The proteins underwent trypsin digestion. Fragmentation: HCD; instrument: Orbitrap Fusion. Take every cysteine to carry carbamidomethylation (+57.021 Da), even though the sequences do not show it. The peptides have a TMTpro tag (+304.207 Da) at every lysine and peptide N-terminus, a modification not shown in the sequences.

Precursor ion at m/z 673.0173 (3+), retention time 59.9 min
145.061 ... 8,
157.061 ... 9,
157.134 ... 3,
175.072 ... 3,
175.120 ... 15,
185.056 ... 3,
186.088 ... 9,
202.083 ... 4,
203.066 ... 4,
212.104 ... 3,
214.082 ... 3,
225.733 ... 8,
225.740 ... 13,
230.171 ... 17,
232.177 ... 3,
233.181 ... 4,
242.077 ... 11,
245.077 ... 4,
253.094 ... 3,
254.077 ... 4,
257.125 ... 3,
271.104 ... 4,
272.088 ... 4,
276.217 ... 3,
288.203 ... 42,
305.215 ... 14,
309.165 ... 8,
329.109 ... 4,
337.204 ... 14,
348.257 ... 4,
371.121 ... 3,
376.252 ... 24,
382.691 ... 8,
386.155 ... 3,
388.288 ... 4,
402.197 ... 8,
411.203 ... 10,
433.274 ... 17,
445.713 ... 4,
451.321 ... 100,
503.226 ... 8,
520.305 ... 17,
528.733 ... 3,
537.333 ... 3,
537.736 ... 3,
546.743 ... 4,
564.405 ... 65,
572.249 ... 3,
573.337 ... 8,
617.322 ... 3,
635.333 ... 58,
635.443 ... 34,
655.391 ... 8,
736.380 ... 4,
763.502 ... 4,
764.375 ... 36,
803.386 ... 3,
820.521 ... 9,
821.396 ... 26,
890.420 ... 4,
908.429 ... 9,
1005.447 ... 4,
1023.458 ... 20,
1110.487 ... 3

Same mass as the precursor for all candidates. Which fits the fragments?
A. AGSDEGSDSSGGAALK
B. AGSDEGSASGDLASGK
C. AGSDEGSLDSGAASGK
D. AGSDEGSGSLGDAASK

A, that is, AGSDEGSDSSGGAALK.

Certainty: 99%
Fragment assignments:
y1 451.32
y2 564.41
y3 635.44
y5 763.50
y6 820.52
b1 376.25
b2 433.27
b3 520.31
b4 635.33
b5 764.38
b6 821.40
b7 908.43
b8 1023.46
b9 1110.49
b4-H2O 617.32
b6-H2O 803.39
b7-H2O 890.42
b8-H2O 1005.45
a1 348.26
a5 736.38
int GS 145.06
int SS-H2O 157.06
int SS 175.07
int SD-H2O 185.06
int GGA 186.09
int SGG 202.08
int SD 203.07
int DE 245.08
int GGAA 257.13
intact tag 305.22